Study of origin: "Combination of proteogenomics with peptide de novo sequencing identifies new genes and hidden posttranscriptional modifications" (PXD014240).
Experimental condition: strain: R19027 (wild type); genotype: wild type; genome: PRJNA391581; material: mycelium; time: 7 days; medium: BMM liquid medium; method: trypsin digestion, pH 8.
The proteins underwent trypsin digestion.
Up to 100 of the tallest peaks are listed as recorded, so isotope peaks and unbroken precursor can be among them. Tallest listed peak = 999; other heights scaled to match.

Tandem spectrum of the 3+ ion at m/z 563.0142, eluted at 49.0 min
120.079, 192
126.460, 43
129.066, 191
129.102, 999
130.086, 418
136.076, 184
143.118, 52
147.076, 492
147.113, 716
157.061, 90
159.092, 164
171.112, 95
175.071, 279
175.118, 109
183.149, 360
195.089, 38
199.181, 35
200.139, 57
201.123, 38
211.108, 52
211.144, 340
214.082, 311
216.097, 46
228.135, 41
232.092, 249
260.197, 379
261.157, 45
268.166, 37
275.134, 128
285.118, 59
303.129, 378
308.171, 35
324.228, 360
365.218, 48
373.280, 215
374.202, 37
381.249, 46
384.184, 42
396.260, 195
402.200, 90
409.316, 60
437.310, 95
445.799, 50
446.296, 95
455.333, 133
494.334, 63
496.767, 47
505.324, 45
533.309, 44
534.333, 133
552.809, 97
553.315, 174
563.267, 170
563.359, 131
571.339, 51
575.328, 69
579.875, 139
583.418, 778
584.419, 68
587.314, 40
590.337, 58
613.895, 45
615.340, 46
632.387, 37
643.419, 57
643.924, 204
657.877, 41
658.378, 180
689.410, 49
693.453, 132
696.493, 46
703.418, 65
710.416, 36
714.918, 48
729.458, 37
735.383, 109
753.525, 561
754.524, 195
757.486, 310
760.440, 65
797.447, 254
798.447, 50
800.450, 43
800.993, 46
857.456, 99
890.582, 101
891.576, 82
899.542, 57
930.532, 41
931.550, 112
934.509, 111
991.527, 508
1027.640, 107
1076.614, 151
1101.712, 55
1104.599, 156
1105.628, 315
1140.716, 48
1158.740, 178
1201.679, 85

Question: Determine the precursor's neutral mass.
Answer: Evaluating 3 × (m/z − 1.00728) gives 1686.021 Da.

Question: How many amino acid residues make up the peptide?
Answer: It has 17 residues.

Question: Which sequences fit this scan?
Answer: SSGAVKGPLHGIPILLK
Probability: 99%

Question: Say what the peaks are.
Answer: internal GA = 129.066, y1-H2O = 129.102, y1-NH3 = 130.086, internal AV-CO = 143.118, a2 = 147.076, y1 = 147.113, b2-H2O = 157.061, internal AV = 171.112, b2 = 175.071, internal PL-CO = 183.149, internal HG = 195.089, internal PL = 211.144, b3-H2O = 214.082, internal SGA = 216.097, internal GAV = 228.135, b3 = 232.092, y2 = 260.197, internal GPL = 268.166, a4 = 275.134, b4-H2O = 285.118, b4 = 303.129, internal LHG = 308.171, internal IPI = 324.228, y3 = 373.280, a5 = 374.202, internal GIPI = 381.249, b5-H2O = 384.184, internal KGPL = 396.260, b5 = 402.200, internal IPIL = 437.310, y8(2+) = 445.799, b12(2+) = 552.809, y5 = 583.418, y5 isotope = 584.419, b7 = 587.314, y12(2+) = 643.419, b14(2+) = 657.877, y6 = 696.493, y7 = 753.525, y7 isotope = 754.524, b9 = 797.447, b9 isotope = 798.447, y8 = 890.582, b10 = 934.509, b11 = 991.527, a12 = 1076.614, b12 = 1104.599, y11-NH3 = 1140.716, b13 = 1201.679